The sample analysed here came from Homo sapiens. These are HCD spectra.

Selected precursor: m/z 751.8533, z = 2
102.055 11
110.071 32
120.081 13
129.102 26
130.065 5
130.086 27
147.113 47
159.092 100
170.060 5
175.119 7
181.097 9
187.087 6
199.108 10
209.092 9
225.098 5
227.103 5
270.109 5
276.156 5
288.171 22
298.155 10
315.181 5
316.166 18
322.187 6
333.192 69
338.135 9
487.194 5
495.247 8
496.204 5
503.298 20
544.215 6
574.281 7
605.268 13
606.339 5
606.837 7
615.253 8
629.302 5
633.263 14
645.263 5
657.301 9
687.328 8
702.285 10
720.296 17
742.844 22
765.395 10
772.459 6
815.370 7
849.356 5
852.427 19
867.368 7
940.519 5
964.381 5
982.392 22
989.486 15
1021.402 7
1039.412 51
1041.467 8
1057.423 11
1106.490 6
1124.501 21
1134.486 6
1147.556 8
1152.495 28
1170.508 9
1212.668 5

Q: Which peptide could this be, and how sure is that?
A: EPEGTHSFDGIWK
Confidence: 0.99

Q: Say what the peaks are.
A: {"102.055": "a1", "110.071": "imm. H", "120.081": "imm. F", "129.102": "y1-H2O", "130.086": "y1-NH3", "147.113": "y1", "159.092": "imm. W", "199.108": "a2", "209.092": "b2-H2O", "225.098": "internal HS", "227.103": "b2", "315.181": "y2-H2O", "316.166": "y2-NH3", "333.192": "y2", "338.135": "b3-H2O", "487.194": "internal HSFD", "495.247": "y8++", "496.204": "b5-H2O", "503.298": "y4", "574.281": "y10++", "633.263": "b6-H2O", "687.328": "y12++", "720.296": "b7-H2O", "742.844": "parent-H2O++", "765.395": "y6", "852.427": "y7", "867.368": "b8-H2O", "982.392": "b9-H2O", "989.486": "y8", "1039.412": "b10-H2O", "1057.423": "b10", "1147.556": "y10", "1152.495": "b11-H2O", "1170.508": "b11"}

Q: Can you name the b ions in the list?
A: b2, b10 and b11.

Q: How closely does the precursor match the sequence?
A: Theory gives m/z 751.8492; the error is then +5.5 ppm.